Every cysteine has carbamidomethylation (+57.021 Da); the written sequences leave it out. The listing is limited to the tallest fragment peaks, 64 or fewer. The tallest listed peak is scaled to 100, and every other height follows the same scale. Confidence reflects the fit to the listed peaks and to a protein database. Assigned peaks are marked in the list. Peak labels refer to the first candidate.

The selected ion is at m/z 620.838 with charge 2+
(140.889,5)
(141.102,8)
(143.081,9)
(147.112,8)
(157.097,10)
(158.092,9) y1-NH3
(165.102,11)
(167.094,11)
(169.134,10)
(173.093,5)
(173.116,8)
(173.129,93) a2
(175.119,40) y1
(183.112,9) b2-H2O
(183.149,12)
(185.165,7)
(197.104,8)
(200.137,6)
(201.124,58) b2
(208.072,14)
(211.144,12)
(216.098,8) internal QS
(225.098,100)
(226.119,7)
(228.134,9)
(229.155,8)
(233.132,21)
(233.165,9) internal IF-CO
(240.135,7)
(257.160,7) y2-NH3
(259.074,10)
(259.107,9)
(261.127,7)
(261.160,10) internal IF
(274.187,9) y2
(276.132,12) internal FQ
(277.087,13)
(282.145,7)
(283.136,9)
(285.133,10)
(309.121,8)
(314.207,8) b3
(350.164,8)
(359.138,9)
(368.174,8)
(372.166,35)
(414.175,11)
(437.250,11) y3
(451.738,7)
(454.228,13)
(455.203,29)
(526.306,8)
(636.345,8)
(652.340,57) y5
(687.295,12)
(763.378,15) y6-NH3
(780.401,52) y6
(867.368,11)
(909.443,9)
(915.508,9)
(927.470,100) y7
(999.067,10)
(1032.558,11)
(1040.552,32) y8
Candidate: SLIFQSQYVR
Confidence: 0.99
Molecular formula: C57H89N15O16; Share of listed intensity explained: 49%; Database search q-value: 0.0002; Precursor neutral mass: 1239.661 Da

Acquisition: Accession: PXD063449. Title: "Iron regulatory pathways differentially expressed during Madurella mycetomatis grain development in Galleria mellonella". The sample material stems from Madurella mycetomatis. Experimental condition: strain: MM55; material: mycelia; treatment: iron limitation; time: 7 days; medium: iron-deplete yeast nitrogen base with glucose and glutamine, pH 6.5; extract: SDS lysate, FASP tryptic digest. Proteins were proteolysed with trypsin. MS2 spectra: HCD, acquired on Q Exactive.